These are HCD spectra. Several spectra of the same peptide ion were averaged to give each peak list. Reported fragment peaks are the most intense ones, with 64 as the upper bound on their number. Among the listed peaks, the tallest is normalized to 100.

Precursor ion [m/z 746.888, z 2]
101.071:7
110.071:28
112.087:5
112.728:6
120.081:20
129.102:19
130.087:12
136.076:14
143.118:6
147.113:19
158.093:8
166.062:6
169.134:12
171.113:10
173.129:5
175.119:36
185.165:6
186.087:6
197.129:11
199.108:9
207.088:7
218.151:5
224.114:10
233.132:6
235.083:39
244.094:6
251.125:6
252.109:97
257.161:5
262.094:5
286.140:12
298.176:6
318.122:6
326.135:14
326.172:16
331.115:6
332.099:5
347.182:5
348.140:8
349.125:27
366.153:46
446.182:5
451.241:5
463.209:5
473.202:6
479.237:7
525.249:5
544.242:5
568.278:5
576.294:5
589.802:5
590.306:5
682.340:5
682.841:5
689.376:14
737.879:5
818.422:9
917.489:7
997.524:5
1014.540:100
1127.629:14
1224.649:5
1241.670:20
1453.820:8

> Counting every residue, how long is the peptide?
Residue count: 12.

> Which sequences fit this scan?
{"NHNIPVELIQC[Carbamidomethyl]R": "very high, 99%"}

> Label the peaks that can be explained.
* 101.071 = immonium Q
* 110.071 = immonium H
* 112.087 = immonium R-NH3
* 158.093 = y1-NH3
* 169.134 = internal PV-CO
* 175.119 = y1
* 197.129 = internal PV
* 224.114 = a2
* 235.083 = b2-NH3
* 252.109 = b2
* 318.122 = y2-NH3
* 326.172 = internal PVE
* 348.140 = b3-H2O
* 349.125 = b3-NH3
* 366.153 = b3
* 446.182 = y3-NH3
* 451.241 = a4
* 463.209 = y3
* 479.237 = b4
* 576.294 = b5
* 689.376 = y5
* 737.879 = precursor-H2O++
* 818.422 = y6
* 917.489 = b8
* 997.524 = y8-NH3
* 1014.540 = y8
* 1127.629 = y9
* 1224.649 = y10-NH3
* 1241.670 = y10

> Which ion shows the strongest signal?
The m/z 1014.540 peak is y8, meaning the last 8 residues (PVELIQCR), charge 1+.

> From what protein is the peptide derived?
PTS system galactitol-specific EIIB component (gatB, P37188), residues 29 to 40.

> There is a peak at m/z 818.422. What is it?
m/z 818.422 is due to y6, that is, the last 6 residues (ELIQCR), charge 1+.